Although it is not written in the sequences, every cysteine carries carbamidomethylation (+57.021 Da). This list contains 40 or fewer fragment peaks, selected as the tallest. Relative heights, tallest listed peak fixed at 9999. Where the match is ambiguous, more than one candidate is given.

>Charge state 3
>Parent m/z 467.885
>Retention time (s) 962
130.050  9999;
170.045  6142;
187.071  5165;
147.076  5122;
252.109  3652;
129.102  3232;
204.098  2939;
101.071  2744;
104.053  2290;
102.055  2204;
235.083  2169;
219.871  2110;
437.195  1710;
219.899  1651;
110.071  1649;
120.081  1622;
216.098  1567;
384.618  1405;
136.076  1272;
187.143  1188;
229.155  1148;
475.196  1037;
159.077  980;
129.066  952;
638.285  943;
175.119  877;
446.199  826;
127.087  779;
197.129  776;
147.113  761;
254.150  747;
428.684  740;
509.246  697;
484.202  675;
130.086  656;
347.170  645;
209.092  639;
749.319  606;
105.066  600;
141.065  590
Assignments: 101.071 is imm Q | 102.055 is imm E | 104.053 is imm M | 110.071 is imm H | 129.066 is y(1)-H2O | 130.050 is y(1)-NH3 | 141.065 is internal TG-H2O | 147.076 is y(1) | 159.077 is internal TG | 187.071 is y(2)-NH3 | 204.098 is y(2) | 216.098 is internal SQ | 235.083 is b(2)-NH3 | 252.109 is b(2) | 428.684 is b(7)^2 | 484.202 is b(8)-NH3^2 | 509.246 is b(4) | 638.285 is b(5)
Sequence: NHKEEMSQLTGQ, 99%
Theoretical neutral mass: 1400.6354 Da | Intensity explained: 60% | Cleavages seen: 6 of 11 | Protein match: Keratin, type I cytoskeletal 9 (KRT9, P35527) | Residues: 291-302 | Observed mass: 1400.633 Da | Specificity: one end was not made by the enzyme | Residues the ladder does not order: N1-H2, K3-E4, M6-S7, Q8-T10

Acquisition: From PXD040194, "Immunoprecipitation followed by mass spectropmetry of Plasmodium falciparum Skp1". organism=Plasmodium falciparum 3D7. Proteolysis: trypsin. Spectra were recorded on Q Exactive HF using HCD fragmentation.